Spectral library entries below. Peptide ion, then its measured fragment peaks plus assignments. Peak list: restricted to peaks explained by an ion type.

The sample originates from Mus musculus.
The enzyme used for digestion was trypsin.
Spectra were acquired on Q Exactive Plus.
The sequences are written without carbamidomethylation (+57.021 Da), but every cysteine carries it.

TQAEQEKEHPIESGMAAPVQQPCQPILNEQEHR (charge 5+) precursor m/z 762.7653
289.097/0.100 = internal-CQ,
301.151/0.182 = b3,
312.177/0.244 = y2,
325.187/0.432 = internal-PVQ,
386.149/0.423 = internal-QPC,
430.194/0.115 = b4,
441.223/0.063 = y3,
453.245/0.299 = internal-PVQQ,
507.583/0.035 = y12^3,
568.299/0.120 = y9^2,
569.281/0.174 = y4,
596.288/0.083 = internal-PCQPI,
623.326/0.034 = y10-H2O^2,
623.818/0.074 = y10-NH3^2,
632.322/0.075 = y10^2,
687.300/0.059 = b6,
698.321/0.158 = y5,
710.842/0.036 = b12^2,
712.353/0.076 = y11^2,
745.358/0.032 = b13-H2O^2,
752.359/0.070 = y12-NH3^2,
754.349/0.115 = b13^2,
760.867/0.699 = y12^2,
773.857/0.043 = b14-H2O^2,
782.865/0.195 = b14^2,
795.343/0.048 = y6-NH3,
812.362/0.382 = y6,
815.889/0.162 = y13-H2O^2,
816.385/0.256 = y13-NH3^2,
848.385/0.256 = b15^2,
879.928/0.090 = y14-H2O^2,
880.411/0.152 = y14-NH3^2,
883.903/0.422 = b16^2,
888.930/0.061 = y14^2,
910.432/0.064 = y24^3,
919.423/0.501 = b17^2,
925.446/0.444 = y7,
944.429/0.056 = b8,
986.981/0.136 = y16^2,
1017.492/0.033 = b19^2,
1038.543/0.089 = y8,
1081.496/0.217 = b9,
1118.565/0.065 = y9-NH3,
1119.569/0.067 = y9-NH3 13C,
1135.585/1.000 = y9,
1186.553/0.063 = y21-H2O^2,
1246.634/0.063 = y10-NH3,
1263.634/0.168 = y10,
1423.693/0.064 = y11,
1520.726/0.291 = y12
Match confidence: 99%

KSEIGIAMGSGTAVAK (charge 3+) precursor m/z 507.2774
117.066/0.025 = internal-GS-CO,
129.102/0.362 = y1-H2O,
130.087/0.146 = y1-NH3,
143.118/0.060 = internal-IG-CO,
145.061/0.035 = internal-GS,
147.113/0.234 = y1,
171.113/0.024 = internal-IG,
173.092/0.035 = b3^2,
175.090/0.141 = internal-AM-CO,
189.069/0.026 = internal-MG,
201.123/0.035 = y2-NH3,
203.085/0.076 = internal-AM,
212.103/0.028 = internal-GTA-H2O,
217.082/0.029 = internal-SE,
218.150/0.196 = y2,
230.114/0.025 = internal-GTA,
258.144/0.108 = b5^2,
317.219/0.147 = y3,
345.176/0.035 = b3,
387.189/0.081 = internal-SEIG,
388.258/0.112 = y4,
430.266/0.029 = a4,
458.266/0.027 = b4,
487.288/0.025 = a5,
489.300/0.101 = y5,
497.272/0.108 = b5-H2O,
515.282/0.385 = b5,
546.324/0.240 = y6,
600.372/0.095 = a6,
610.354/0.090 = b6-H2O,
628.367/0.430 = b6,
633.358/0.259 = y7,
671.413/0.100 = a7,
672.365/0.248 = y8-H2O,
681.398/0.128 = b7-H2O,
690.378/1.000 = y8,
699.403/0.669 = b7,
803.408/0.058 = y9-H2O,
821.418/0.238 = y9,
874.449/0.027 = y10-H2O
Match confidence: 99%

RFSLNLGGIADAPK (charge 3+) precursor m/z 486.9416
120.081/0.824 = imm F,
129.102/0.398 = y1-H2O,
130.086/0.166 = y1-NH3,
147.112/0.287 = y1,
226.154/0.089 = y2-H2O,
228.134/0.154 = internal-LGG,
242.149/0.076 = internal-GIA,
244.165/0.543 = y2,
304.176/0.032 = b2,
315.202/0.177 = y3,
391.207/0.150 = b3,
430.225/0.085 = y4,
476.296/0.075 = a4,
501.267/0.410 = y5,
504.293/0.264 = b4,
590.337/0.131 = a5,
614.347/0.080 = y6,
618.334/1.000 = b5,
671.373/0.194 = y7,
703.424/0.119 = a6,
728.394/0.441 = y8,
731.415/0.039 = b6,
788.440/0.031 = b7,
828.439/0.148 = b8-NH3,
845.461/0.200 = b8
Match confidence: 99%